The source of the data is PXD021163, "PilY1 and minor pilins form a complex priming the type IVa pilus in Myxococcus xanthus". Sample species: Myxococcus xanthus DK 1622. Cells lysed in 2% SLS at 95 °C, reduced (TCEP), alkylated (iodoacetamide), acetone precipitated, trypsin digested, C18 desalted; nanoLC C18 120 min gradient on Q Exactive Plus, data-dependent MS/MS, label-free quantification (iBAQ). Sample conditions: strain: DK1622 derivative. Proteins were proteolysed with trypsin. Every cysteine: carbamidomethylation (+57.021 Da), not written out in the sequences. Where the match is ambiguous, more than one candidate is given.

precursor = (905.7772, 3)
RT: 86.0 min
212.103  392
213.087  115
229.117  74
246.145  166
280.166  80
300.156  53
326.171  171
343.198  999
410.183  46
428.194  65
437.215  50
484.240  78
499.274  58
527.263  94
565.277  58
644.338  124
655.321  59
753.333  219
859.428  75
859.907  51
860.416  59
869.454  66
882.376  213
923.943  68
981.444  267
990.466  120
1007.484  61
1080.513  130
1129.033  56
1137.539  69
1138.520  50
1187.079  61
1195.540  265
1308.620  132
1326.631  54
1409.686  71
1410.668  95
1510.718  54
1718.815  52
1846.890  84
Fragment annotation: 246.145: y2 +NL; 343.198: y3 +P; 869.454: y8; 644.338: b6; 859.428: b8 +TN; 990.466: b9 +M; 1718.815: b15; 859.907: b15^2; 1846.890: b17 +GA; 923.943: b17^2; 1137.539: b21^2; 1187.079: b22^2 +V; 229.117: y2-NH3; 326.171: y3-NH3; 1007.484: b19-NH3^2; 1129.033: b21-NH3^2; 212.103: internal PN; 428.194: internal PSWG; 527.263: internal PSWGV; 860.416: b15^2 iso1
Rank 1: RISATDTNMKEDWAVGAPSWGVPNL, 90%
PTMs: none
Chemical formula: C119H183N33O38S
Theoretical neutral mass: 2714.3122 Da
Intensity explained: 58%
Bonds covered: 8 of 24
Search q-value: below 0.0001
Species: Myxococcus xanthus
Residues whose order the peaks leave open: R1-D6, T7-N8, K10-V15, G16-A17, P18-G21, N24-L25